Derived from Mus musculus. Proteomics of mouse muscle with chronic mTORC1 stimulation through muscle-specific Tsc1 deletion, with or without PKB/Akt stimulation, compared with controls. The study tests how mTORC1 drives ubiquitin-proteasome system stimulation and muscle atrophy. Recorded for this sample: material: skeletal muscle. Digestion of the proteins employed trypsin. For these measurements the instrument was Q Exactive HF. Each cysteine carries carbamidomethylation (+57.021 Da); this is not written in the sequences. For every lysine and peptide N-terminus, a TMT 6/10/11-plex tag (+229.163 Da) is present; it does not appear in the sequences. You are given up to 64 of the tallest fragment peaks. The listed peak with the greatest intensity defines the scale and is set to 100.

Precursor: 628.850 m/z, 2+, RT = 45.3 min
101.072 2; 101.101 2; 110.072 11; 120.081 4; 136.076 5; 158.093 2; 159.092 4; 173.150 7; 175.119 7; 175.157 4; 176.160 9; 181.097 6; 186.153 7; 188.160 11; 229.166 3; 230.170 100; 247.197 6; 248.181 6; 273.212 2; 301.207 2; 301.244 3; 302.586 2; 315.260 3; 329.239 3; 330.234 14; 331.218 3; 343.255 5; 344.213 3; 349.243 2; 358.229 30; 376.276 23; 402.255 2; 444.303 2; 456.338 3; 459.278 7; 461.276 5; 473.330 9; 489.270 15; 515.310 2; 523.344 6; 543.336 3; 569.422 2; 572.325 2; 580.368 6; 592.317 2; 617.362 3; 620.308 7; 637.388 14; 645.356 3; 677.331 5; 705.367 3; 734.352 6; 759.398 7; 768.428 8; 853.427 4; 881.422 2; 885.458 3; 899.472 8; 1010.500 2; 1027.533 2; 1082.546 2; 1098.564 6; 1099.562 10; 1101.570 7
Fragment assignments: 230.170 (cleaved tag), 358.229 (b(1)), 376.276 (y(1)), 489.270 (b(2)), 330.234 (a(1)), 637.388 (y(4)), 899.472 (y(6)), 768.428 (y(5)), 620.308 (b(3)), 523.344 (y(2)), 734.352 (b(5)), 580.368 (y(3)), 677.331 (b(4)), 461.276 (a(2)), 120.081 (immonium F), 853.427 (a(6)), 592.317 (a(3)), 881.422 (b(6)), 101.072 (immonium Q)
Ranked matches:
* QMMGGFK (almost certain)
Modified residues: only the fixed ones | Molecular formula: C50[13C]8H95N11[15N]2O13S2 | Matched intensity: 57% | Backbone bonds with an ion: 6 of 6 | Order not shown by the fragments: none